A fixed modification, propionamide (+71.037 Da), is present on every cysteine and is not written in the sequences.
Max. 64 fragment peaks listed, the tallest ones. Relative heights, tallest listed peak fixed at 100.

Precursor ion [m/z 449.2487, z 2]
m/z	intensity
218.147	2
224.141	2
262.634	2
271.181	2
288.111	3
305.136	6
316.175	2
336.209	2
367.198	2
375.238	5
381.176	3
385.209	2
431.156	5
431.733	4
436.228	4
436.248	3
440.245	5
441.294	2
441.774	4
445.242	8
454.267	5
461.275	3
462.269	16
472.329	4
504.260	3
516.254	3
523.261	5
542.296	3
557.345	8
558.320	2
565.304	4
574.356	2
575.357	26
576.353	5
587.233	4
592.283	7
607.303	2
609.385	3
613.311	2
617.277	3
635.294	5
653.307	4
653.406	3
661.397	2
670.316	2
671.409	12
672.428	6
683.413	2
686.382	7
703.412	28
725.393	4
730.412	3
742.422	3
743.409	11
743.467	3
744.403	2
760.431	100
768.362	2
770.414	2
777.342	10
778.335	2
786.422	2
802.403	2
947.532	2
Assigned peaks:
y(3) +SLR 375.238
y(4) +S 462.269
y(5) +L 575.357
y(6) +Q 703.412
y(7) +G 760.431
b(4) 436.228
b(5) +S 523.261
y(2)-NH3 271.181
y(4)-NH3 445.242
y(5)-H2O 557.345
y(5)-NH3 558.320
y(6)-NH3 686.382
y(7)-H2O 742.422
y(7)-NH3 743.409
b(3)-H2O 305.136
b(6)-H2O 592.283
precursor-H2O^2 440.245
Rank 1: HGQLSSLR
Estimated confidence: 0.99
Other possibilities: -
Modified residues: none
Molecular formula: C37H64N14O12
Calculated mass: 896.4828 Da
Intensity explained: 61%
Cleavages seen: 5 of 7
Protein match: Arf-GAP with GTPase, ANK repeat and PH domain-containing protein 2 (AGAP2, Q99490)
Measured neutral mass: 896.483 Da

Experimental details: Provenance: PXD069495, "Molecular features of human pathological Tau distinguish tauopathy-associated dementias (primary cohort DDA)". Species sampled: Homo sapiens. Conditions of this sample: material: cerebral cortex; clinical group: chronic traumatic encephalopathy; extract: sarkosyl-insoluble fraction. Peptides were generated by digestion with trypsin. For these measurements the instrument was timsTOF Pro.